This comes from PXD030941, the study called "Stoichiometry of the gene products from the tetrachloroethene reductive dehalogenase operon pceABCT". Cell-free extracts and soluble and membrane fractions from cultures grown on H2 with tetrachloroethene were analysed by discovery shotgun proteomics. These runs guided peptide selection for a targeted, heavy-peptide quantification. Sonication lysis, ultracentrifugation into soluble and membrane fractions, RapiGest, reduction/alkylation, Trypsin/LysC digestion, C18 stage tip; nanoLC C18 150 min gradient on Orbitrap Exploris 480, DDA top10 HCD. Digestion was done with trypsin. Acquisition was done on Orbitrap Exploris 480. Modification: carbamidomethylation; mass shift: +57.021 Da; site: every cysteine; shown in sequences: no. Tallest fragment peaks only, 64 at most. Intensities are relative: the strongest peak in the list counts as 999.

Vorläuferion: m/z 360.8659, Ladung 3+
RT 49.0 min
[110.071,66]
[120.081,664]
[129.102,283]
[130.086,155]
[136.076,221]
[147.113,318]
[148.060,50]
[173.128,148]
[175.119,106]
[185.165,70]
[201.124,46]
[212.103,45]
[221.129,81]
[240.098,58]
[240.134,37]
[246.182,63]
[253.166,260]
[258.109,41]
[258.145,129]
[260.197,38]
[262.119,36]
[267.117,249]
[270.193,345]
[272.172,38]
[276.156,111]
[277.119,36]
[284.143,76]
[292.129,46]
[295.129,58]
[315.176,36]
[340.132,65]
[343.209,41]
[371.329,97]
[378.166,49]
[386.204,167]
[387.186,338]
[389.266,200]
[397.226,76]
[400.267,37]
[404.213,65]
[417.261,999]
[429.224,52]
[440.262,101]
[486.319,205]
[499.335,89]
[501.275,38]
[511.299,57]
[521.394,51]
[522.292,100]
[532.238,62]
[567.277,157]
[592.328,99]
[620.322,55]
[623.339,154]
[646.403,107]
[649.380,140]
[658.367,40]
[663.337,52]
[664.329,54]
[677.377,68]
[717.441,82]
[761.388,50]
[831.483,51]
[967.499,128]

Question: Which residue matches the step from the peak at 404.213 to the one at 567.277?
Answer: The two peaks differ by 163.064; this matches tyrosine (Y), residue mass 163.063.

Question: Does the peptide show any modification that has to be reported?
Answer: No modifications to list.

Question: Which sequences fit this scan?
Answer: LRFPYQEK
ID confidence: 99%
Other possibilities: none found

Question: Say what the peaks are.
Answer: 120.081 imm F, 129.102 y1-18, 130.086 y1-17, 136.076 imm Y, 147.113 y1, 240.098 int(QE-18), 253.166 b2-17, 258.109 int(QE), 258.145 y2-18, 270.193 b2, 276.156 y2, 284.143 y4^2, 292.129 int(YQ), 386.204 y3-18, 387.186 y3-17, 389.266 a3, 404.213 y3, 417.261 b3, 567.277 y4, 649.380 a5, 664.329 y5, 677.377 b5, 967.499 y7